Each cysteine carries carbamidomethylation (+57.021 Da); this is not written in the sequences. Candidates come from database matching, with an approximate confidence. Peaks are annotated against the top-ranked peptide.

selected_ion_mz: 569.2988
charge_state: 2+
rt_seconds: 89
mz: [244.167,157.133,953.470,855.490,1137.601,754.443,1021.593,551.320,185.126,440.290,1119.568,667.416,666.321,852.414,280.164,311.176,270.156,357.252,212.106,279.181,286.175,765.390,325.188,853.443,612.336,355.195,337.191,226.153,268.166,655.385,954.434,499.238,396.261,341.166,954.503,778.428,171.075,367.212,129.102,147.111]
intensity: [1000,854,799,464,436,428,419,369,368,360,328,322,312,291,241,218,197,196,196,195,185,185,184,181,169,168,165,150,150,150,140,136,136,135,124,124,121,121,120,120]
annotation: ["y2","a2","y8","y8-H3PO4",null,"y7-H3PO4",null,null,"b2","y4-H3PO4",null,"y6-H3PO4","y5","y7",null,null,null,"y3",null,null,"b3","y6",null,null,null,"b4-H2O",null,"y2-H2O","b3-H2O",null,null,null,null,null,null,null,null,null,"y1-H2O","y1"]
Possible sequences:
1. ALTSVQT[Phospho]LPK | 99%
Modified residues: phosphorylation on T7 | Precursor mass error: -1.0 ppm | Stretches of unproven order: A1-L2, Q6-T7

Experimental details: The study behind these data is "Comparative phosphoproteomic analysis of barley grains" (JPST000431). The study asks how abscisic acid signalling through protein phosphorylation changes during after-ripening, when barley seed dormancy is lost. Phosphoproteomes of embryos from barley grains were compared. Sample conditions: organism: Hordeum vulgare; material: seed embryo; extract: phosphopeptide enrichment (HAMMOC). Protein digestion was performed with trypsin. The instrument was TripleTOF 5600.